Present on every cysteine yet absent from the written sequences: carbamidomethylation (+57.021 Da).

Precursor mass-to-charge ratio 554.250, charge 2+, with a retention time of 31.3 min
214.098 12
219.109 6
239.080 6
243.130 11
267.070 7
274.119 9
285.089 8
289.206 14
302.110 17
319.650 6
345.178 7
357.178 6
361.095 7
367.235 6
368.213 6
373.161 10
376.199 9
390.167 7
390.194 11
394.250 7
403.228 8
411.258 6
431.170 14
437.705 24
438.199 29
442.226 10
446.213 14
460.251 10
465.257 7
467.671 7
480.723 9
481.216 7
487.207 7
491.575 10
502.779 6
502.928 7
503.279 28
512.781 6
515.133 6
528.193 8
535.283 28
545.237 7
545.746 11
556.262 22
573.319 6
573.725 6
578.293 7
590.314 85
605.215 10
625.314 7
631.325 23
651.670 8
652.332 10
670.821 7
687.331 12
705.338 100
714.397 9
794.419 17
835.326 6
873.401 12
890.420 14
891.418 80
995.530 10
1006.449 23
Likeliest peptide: TDWDSLDAGK [confident, 99%]
Modifications: none | Molecular formula: C47H70N12O19 | Cleavages seen: 6 of 9 | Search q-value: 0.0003 | Species: Caulobacter vibrioides | Measured neutral mass: 1106.485 Da | Residues the ladder does not order: D7-K10
Explained peaks: 274.119 int(DW-CO), 302.110 int(DW), 357.178 int(LDAG), 390.194 y4, 437.705 y8-NH3²⁺, 446.213 y8²⁺, 503.279 y5, 545.237 precursor-H2O²⁺, 545.746 precursor-NH3²⁺, 590.314 y6, 605.215 b5, 687.331 y7-H2O, 705.338 y7, 873.401 y8-H2O, 891.418 y8, 1006.449 y9

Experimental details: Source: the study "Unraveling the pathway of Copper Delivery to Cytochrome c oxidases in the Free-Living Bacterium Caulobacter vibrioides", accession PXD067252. Species: Caulobacter vibrioides NA1000. Proteolysis: trypsin. Acquired on timsTOF Pro.